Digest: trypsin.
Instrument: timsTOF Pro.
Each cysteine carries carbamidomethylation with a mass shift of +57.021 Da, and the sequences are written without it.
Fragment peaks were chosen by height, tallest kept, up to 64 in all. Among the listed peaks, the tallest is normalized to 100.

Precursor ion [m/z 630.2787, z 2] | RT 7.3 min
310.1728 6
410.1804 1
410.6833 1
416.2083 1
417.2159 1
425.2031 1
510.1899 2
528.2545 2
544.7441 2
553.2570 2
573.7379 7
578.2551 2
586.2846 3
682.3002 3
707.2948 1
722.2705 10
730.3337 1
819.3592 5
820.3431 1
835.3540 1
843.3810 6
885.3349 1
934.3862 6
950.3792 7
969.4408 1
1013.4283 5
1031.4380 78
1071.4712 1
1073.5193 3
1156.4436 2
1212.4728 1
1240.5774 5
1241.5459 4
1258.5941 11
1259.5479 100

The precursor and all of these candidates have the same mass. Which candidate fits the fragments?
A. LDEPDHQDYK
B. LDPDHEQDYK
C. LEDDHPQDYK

LDPDHEQDYK (B). In terms of matched b and y ions, the counts are 8 for A, 13 for B and 7 for C.

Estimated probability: 0.99
Assigned peaks: {"310.1728": "y2", "410.1804": "y6^2", "425.2031": "y3", "510.1899": "DHEQ internal", "553.2570": "y4", "573.7379": "y9^2", "578.2551": "b5", "682.3002": "y5", "707.2948": "b6", "722.2705": "PDHEQD internal", "819.3592": "y6", "835.3540": "b7", "934.3862": "y7", "950.3792": "b8", "1013.4283": "y8-H2O", "1031.4380": "y8", "1259.5479": "precursor"}